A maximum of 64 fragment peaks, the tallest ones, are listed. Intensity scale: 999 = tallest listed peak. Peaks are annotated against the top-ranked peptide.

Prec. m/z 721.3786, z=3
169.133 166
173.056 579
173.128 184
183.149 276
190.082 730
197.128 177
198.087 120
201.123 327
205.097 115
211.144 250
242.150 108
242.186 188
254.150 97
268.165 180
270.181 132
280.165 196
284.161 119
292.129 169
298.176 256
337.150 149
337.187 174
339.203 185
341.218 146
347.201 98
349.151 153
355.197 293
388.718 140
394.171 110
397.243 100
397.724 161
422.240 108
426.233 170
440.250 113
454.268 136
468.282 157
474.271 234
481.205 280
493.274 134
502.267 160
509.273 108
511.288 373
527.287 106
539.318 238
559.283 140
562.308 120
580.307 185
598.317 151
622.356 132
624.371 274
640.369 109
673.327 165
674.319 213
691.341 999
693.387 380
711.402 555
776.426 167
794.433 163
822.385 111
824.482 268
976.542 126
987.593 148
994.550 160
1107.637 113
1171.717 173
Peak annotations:
190.082  y2
337.150  y3
394.171  y4
481.205  y5
691.341  y7
822.385  y8
201.123  b2
298.176  b3
397.243  b4
468.282  b5
539.318  b6
640.369  b7
711.402  b8
824.482  b9
173.056  y2-NH3
673.327  y7-H2O
674.319  y7-NH3
280.165  b3-H2O
622.356  b7-H2O
693.387  b8-H2O
994.550  b11-H2O
1107.637  b12-H2O
173.128  a2
270.181  a3
169.133  PV-CO internal
183.149  PL-CO internal
197.128  PV internal
205.097  GF internal
211.144  PL internal
242.150  IQ internal
268.165  PVA internal
284.161  SPV internal
292.129  SGF internal
339.203  PVAA internal
349.151  SGFG internal
355.197  SPVA internal
440.250  PVAAT internal
502.267  PLSGF internal
511.288  PVAATA internal
559.283  PLSGFG internal
Candidate sequences:
#1 ISPVAATAISTIQSMPLSGFGN, 99%
Modifications: none | Molecular formula: C95H156N24O31S | Precursor error: +2.3 ppm | Intensity explained: 73% | Bonds covered: 14 of 21 | Peptide ends: one end was not made by the enzyme | Stretches of unproven order: I1-S2, S10-S14, P16-L17, G21-N22

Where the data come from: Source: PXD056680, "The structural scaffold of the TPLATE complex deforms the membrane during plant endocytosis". The specimen is from Arabidopsis thaliana. Purified TPLATE complex crosslinked with DSSO in solution, reduced, alkylated, Trypsin/LysC digested; nanoLC on 50 cm μPAC C18 column, Orbitrap Fusion Lumos data-dependent acquisition with stepped HCD. Protease used: trypsin.